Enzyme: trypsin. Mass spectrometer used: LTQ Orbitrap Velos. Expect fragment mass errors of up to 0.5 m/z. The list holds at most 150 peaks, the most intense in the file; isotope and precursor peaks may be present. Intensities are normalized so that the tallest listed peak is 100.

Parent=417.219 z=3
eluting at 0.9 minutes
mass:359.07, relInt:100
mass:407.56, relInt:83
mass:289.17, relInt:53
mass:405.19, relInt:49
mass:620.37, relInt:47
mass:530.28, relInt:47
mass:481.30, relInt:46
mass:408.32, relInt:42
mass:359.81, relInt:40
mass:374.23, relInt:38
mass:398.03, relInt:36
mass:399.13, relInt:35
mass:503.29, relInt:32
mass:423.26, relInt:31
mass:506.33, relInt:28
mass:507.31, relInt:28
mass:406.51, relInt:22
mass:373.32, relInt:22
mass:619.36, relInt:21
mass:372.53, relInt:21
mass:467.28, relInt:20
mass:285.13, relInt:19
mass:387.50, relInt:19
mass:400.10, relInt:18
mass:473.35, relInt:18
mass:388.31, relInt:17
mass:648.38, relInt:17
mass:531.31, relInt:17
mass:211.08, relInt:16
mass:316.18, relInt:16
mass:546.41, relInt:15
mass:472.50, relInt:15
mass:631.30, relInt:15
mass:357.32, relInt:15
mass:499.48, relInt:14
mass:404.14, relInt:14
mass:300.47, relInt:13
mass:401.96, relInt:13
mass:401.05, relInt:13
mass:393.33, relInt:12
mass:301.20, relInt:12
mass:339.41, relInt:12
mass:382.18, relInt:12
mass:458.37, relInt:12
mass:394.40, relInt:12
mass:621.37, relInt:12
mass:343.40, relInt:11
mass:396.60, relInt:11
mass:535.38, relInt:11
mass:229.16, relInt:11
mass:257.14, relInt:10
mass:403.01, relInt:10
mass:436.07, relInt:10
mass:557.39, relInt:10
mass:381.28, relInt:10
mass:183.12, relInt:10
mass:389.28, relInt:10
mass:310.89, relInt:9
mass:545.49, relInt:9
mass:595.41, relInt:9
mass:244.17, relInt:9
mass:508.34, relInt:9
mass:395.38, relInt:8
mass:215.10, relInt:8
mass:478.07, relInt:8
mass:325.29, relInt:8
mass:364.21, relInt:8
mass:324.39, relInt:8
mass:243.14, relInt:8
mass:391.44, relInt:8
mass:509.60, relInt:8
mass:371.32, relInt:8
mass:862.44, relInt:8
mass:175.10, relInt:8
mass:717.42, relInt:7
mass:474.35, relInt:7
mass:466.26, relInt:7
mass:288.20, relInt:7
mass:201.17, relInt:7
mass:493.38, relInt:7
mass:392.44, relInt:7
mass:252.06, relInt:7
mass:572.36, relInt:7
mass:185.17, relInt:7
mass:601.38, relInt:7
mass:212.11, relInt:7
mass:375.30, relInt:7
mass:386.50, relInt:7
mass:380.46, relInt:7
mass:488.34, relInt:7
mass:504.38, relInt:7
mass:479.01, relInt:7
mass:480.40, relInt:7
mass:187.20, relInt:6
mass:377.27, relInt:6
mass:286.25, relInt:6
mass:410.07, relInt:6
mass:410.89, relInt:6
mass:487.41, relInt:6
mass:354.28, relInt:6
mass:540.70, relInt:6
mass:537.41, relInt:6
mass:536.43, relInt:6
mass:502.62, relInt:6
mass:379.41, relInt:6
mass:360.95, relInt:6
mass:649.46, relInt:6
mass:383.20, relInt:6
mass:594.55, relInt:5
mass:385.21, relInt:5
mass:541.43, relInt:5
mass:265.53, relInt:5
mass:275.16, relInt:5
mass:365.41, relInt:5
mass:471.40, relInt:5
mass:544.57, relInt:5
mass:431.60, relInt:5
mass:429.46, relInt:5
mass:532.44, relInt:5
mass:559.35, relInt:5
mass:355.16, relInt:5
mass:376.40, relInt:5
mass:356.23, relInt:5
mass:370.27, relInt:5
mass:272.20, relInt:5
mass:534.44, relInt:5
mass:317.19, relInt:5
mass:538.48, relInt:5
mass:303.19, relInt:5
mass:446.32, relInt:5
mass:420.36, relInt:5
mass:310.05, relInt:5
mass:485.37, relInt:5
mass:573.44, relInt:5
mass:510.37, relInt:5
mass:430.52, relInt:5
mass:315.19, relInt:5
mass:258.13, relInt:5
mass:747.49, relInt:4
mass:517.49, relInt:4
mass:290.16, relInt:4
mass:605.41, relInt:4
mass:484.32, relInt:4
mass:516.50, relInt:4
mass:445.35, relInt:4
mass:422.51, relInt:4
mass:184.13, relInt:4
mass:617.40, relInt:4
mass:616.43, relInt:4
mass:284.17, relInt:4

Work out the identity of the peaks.
175.10 = y1, 215.10 = y2-17, 289.17 = y3, 316.18 = y6^2, 374.23 = b7^2, 405.19 = b4, 423.26 = y8^2, 481.30 = b9^2, 503.29 = y5, 504.38 = y5 isotope, 506.33 = b5, 546.41 = y10^2, 619.36 = b6, 631.30 = y6, 747.49 = b7, 862.44 = b8

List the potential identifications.
ASFVTLQDVGGR [99%]

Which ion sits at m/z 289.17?
The peak at m/z 289.17 belongs to y3, i.e. the last 3 residues (GGR), charge 1+.